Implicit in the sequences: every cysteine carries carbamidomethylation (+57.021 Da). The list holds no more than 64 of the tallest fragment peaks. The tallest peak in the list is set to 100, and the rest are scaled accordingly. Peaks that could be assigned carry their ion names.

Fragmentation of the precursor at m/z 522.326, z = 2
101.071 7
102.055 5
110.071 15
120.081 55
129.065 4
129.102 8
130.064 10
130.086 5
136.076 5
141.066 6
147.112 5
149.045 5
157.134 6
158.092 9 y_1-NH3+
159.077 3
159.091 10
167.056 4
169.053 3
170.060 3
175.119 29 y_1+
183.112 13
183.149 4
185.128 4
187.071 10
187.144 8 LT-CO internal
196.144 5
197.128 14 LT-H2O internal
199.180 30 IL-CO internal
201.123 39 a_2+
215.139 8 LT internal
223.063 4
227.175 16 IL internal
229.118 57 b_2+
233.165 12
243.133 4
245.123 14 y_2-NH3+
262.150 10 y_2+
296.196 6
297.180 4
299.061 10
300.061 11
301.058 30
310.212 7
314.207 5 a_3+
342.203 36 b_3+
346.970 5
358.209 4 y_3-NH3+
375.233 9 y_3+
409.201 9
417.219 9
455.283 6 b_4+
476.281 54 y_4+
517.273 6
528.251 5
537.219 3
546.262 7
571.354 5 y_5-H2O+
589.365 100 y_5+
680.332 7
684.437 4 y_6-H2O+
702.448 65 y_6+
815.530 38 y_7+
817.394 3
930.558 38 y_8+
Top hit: IDILLTISR, 0.99
Modified residues: none | Theoretical neutral mass: 1042.6386 Da | Explained intensity: 64% | Bond coverage: 8 of 8 | Source protein: Proteasome regulatory particle lid subunit (DASC09_014680, A0AAV5QH15) | Position in protein: 146-154 | Neutral mass: 1042.637 Da | Order not fixed by the main ion series: none

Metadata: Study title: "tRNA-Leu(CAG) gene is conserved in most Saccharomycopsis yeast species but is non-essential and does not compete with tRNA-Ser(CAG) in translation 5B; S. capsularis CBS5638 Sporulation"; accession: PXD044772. Organism: Saccharomycopsis capsularis. Conditions of this sample: strain: CBS5638; material: cells; treatment: sporulation; time: 24 days; medium: YM agar. Digestion: trypsin. Acquired on Q Exactive. Processing: isotope clusters collapsed and converted to charge 1; other peaks left as measured.